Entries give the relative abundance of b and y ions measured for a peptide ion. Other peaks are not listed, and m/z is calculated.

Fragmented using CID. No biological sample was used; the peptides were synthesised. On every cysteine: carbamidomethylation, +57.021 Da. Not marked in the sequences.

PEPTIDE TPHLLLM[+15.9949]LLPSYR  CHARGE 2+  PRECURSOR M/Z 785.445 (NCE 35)
336.167	4	b3+
338.182	3	y2+
338.213	3	b6++
425.214	8	y3+
448.239	2	y7++
449.251	12	b4+
468.273	1	b8++
522.267	320	y4+
561.323	3	y9++
562.335	16	b5+
573.341	1	b10++
617.865	3	y10++
635.351	56	y5+
675.419	18	b6+
686.394	999	y11++
698.389	3	b12++
734.921	13	y12++
748.435	36	y6+
822.454	15	b7+
895.471	47	y7+
935.538	35	b8+
1008.555	64	y8+
1048.622	203	b9+
1121.639	85	y9+
1145.675	4	b10+
1232.707	2	b11+
1234.723	27	y10+
1371.782	4	y11+
1395.771	4	b12+

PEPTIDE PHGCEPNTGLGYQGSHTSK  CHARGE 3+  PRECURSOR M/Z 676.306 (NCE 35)
234.145	27	y2+
235.119	160	b2+
280.145	6	y5++
291.110	1	b5++
292.140	18	b3+
308.656	3	y6++
335.193	56	y3+
339.637	18	b6++
372.685	14	y7++
396.658	21	b7++
447.182	21	b8++
454.217	63	y8++
472.251	47	y4+
475.693	80	b9++
482.728	191	y9++
532.235	79	b10++
539.270	60	y10++
559.283	39	y5+
560.746	127	b11++
567.781	124	y11++
581.214	97	b5+
616.305	267	y6+
618.304	119	y12++
706.307	66	b13++
723.852	198	y14++
734.817	26	b14++
744.363	153	y7+
778.333	27	b15++
788.374	21	y15++
792.309	49	b7+
846.863	83	b16++
868.389	108	y16++
893.357	43	b8+
896.900	999	y17++
897.387	525	b17++
907.427	138	y8+
940.903	99	b18++
950.378	136	b9+
964.448	419	y9+
965.429	141	y18++
1063.463	73	b10+
1077.532	55	y10+
1120.484	61	b11+
1134.554	40	y11+
1235.601	16	y12+
1283.547	12	b12+
1446.697	6	y14+

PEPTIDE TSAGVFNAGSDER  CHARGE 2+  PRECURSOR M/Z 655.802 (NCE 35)
189.087	3	b2+
260.124	14	b3+
304.162	133	y2+
317.146	32	b4+
317.643	1	y6++
374.665	1	y7++
416.214	187	b5+
419.188	40	y3+
448.199	10	y8++
506.221	83	y4+
526.244	19	y10++
561.762	386	y11++
563.242	454	y5+
563.282	454	b6+
605.278	31	y12++
634.279	225	y6+
677.325	35	b7+
748.322	386	y7+
748.362	386	b8+
805.384	19	b9+
892.416	15	b10+
895.390	999	y8+
994.459	77	y9+
1007.443	136	b11+
1051.480	181	y10+
1122.517	59	y11+
1136.485	24	b12+
1209.549	3	y12+

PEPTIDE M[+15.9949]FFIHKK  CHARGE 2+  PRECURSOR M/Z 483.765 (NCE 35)
147.113	237	y1+
263.179	369	y4++
275.208	445	y2+
295.111	360	b2+
336.713	111	y5++
346.665	121	b5++
410.247	371	y6++
410.712	371	b6++
412.267	543	y3+
442.180	999	b3+
525.351	489	y4+
555.264	165	b4+
672.419	606	y5+
692.323	383	b5+
819.488	422	y6+
820.417	716	b6+

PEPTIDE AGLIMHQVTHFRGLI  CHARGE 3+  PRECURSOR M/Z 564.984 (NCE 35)
242.150	111	b3+
245.186	15	y2+
302.207	6	y3+
303.192	2	y5++
312.170	14	b6++
355.234	38	b4+
371.722	52	y6++
376.200	25	b7++
422.245	45	y7++
425.734	14	b8++
458.309	59	y4+
471.780	57	y8++
476.258	20	b9++
486.274	77	b5+
535.809	85	y9++
544.787	79	b10++
604.338	504	y10++
605.377	182	y5+
618.321	18	b11++
623.333	35	b6+
669.859	999	y11++
696.372	20	b12++
726.401	737	y12++
742.436	90	y6+
751.392	25	b7+
781.425	94	b14++
782.943	122	y13++
811.453	62	y14++
843.484	67	y7+
850.460	19	b8+
942.552	43	y8+
951.508	20	b9+
1070.611	21	y9+
1207.669	2	y10+
1235.635	1	b11+
1338.710	1	y11+

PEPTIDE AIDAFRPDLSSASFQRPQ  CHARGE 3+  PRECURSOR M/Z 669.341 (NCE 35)
244.129	192	y2+
300.155	40	b3+
338.182	79	y5++
371.193	48	b4+
381.698	64	y6++
386.211	5	b7++
400.230	186	y3+
417.217	34	y7++
460.733	74	y8++
500.267	67	b9++
504.249	40	y9++
518.261	46	b5+
528.289	344	y4+
543.783	73	b10++
560.791	65	y10++
587.299	198	b11++
618.304	62	y11++
622.817	545	b12++
674.362	51	b6+
675.357	250	y5+
739.867	143	b14++
744.881	115	y13++
762.389	496	y6+
771.415	39	b7+
803.897	176	b15++
818.416	188	y14++
833.426	103	y7+
853.934	166	y15++
881.947	338	b16++
886.442	71	b8+
911.448	999	y16++
920.458	150	y8+
930.474	278	b17++
999.526	36	b9+
1007.490	20	y9+
1086.558	79	b10+
1120.575	17	y10+
1173.590	38	b11+
1244.627	46	b12+
1331.659	19	b13+
1332.654	7	y12+
1478.727	1	b14+

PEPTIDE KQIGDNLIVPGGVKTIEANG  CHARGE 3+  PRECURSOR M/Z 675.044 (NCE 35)
190.082	1	y2+
214.137	6	b4++
257.161	4	b2+
261.119	30	y3+
271.650	7	b5++
370.245	17	b3+
385.214	41	b7++
390.162	98	y4+
416.232	29	y8++
441.756	122	b8++
473.254	50	y10++
491.290	404	b9++
503.246	37	y5+
521.780	999	y11++
539.816	58	b10++
542.293	46	b5+
568.327	125	b11++
571.314	226	y12++
596.838	80	b12++
604.294	64	y6+
646.372	277	b13++
656.336	696	b6+
710.420	33	b14++
732.389	86	y7+
741.420	21	y15++
760.943	56	b15++
769.420	146	b7+
798.933	24	y16++
817.485	485	b16++
827.444	73	y17++
831.457	106	y8+
882.007	185	b17++
882.504	454	b8+
888.479	37	y9+
917.525	446	b18++
945.500	44	y10+
948.015	71	y19++
974.547	23	b19++
981.573	729	b9+
1042.553	340	y11+
1078.625	4	b10+
1135.647	20	b11+
1141.621	30	y12+
1192.668	2	b12+
1291.737	3	b13+

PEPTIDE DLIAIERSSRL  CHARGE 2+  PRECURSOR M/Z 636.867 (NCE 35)
229.118	76	b2+
288.203	9	y2+
309.688	126	y5++
342.202	96	b3+
374.209	13	y6++
375.235	21	y3+
406.237	2	b7++
413.239	105	b4+
430.751	16	y7++
462.267	74	y4+
466.270	44	y8++
522.812	540	y9++
526.324	21	b5+
571.320	238	b10++
579.354	999	y10++
618.368	149	y5+
655.366	17	b6+
747.411	16	y6+
811.467	47	b7+
860.495	11	y7+
898.499	21	b8+
931.532	15	y8+
985.531	35	b9+
1044.616	3	y9+
1141.632	1	b10+

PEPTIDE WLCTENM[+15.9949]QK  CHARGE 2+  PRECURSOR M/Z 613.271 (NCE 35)
268.628	1	y4++
275.171	13	y2+
300.171	221	b2+
333.150	1	y5++
422.207	41	y3+
460.201	175	b3+
463.689	247	y7++
520.231	40	y8++
536.250	131	y4+
561.249	22	b4+
665.292	100	y5+
690.292	43	b5+
766.340	316	y6+
804.334	15	b6+
926.371	999	y7+
951.370	11	b7+
1039.455	67	y8+
1079.428	26	b8+

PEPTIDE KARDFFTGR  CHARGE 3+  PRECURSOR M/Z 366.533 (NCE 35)
167.098	27	y3++
175.119	21	y1+
178.624	4	b3++
200.139	11	b2+
232.140	110	y2+
236.137	251	b4++
240.632	45	y4++
309.672	47	b5++
314.166	99	y5++
333.188	523	y3+
356.240	21	b3+
383.206	134	b6++
433.730	27	b7++
449.730	48	y7++
462.240	17	b8++
471.267	102	b4+
480.257	113	y4+
485.249	999	y8++
618.336	16	b5+
627.325	363	y5+
742.352	5	y6+
765.404	6	b6+

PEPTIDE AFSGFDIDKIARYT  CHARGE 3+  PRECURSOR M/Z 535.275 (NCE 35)
219.113	126	b2+
220.119	14	y3++
255.637	3	y4++
283.129	1	y2+
306.145	15	b3+
312.179	13	y5++
363.166	1	b4+
376.227	22	y6++
433.740	6	y7++
439.230	8	y3+
490.282	104	y8++
510.235	48	b5+
510.267	48	y4+
547.779	42	b10++
547.796	42	y9++
583.298	3	b11++
621.330	28	y10++
623.351	21	y5+
625.262	4	b6+
649.841	148	y11++
661.349	2	b12++
693.357	999	y12++
738.346	2	b7+
742.880	13	b13++
751.446	3	y6+
766.891	28	y13++
853.373	1	b8+
866.473	1	y7+
979.557	1	y8+
981.468	5	b9+
1094.552	1	b10+
1094.584	1	y9+

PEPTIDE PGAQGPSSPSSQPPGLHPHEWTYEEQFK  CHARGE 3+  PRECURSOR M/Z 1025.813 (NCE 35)
294.181	28	y2+
354.177	153	b4+
411.199	56	b5+
422.198	74	y6++
422.240	74	y3+
472.722	17	y7++
508.251	17	b6+
551.282	143	y4+
595.283	65	b7+
630.283	36	y9++
680.325	62	y5+
682.315	182	b8+
747.338	330	y11++
779.368	82	b9+
815.868	65	y12++
840.410	60	b18++
843.388	119	y6+
866.400	81	b10+
872.410	19	y13++
900.921	123	y14++
908.940	200	b19++
944.436	168	y7+
949.447	291	y15++
953.432	110	b11+
973.461	260	b20++
1062.003	27	y17++
1066.501	104	b21++
1081.491	550	b12+
1130.515	276	y8+
1149.035	65	y19++
1178.544	19	b13+
1198.556	999	b23++
1259.558	217	y9+
1263.078	102	b24++
1275.596	41	b14+
1396.617	98	y10+
1425.660	31	y25++
1445.702	243	b16+
1461.178	26	y26++
1465.162	79	b27++
1493.670	836	y11+
1582.761	208	b17+
1630.729	85	y12+
1679.814	6	b18+
1743.812	25	y13+
1800.834	21	y14+
1816.873	11	b19+
1897.887	54	y15+
1945.915	2	b20+
1994.940	88	y16+

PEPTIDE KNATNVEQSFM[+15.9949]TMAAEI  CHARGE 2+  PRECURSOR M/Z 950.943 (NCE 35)
314.182	10	b3+
332.182	19	y3+
403.219	37	y4+
415.230	18	b4+
443.225	10	b8++
529.273	30	b5+
534.259	37	y5+
560.275	6	b10++
628.341	162	b6+
635.307	55	y6+
684.317	24	b12++
749.837	48	b13++
757.384	164	b7+
782.342	75	y7+
785.355	251	b14++
820.874	514	b15++
885.395	999	b16++
885.442	999	b8+
929.411	102	y8+
972.474	84	b9+
1016.443	59	y9+
1119.543	104	b10+
1144.501	92	y10+
1266.578	112	b11+
1273.544	113	y11+
1367.626	69	b12+
1372.612	17	y12+
1486.655	9	y13+
1498.667	147	b13+
1569.704	76	b14+
1587.703	3	y14+
1640.741	56	b15+
1658.740	8	y15+

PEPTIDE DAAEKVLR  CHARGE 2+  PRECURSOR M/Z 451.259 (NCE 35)
175.119	120	y1+
187.071	230	b2+
258.108	190	b3+
258.127	190	b5++
258.187	190	y4++
288.203	138	y2+
307.661	3	b6++
322.708	53	y5++
358.227	747	y6++
364.203	5	b7++
387.151	447	b4+
387.271	447	y3+
393.745	999	y7++
515.246	521	b5+
515.366	521	y4+
614.314	65	b6+
644.409	326	y5+
715.446	188	y6+
727.398	76	b7+
786.483	3	y7+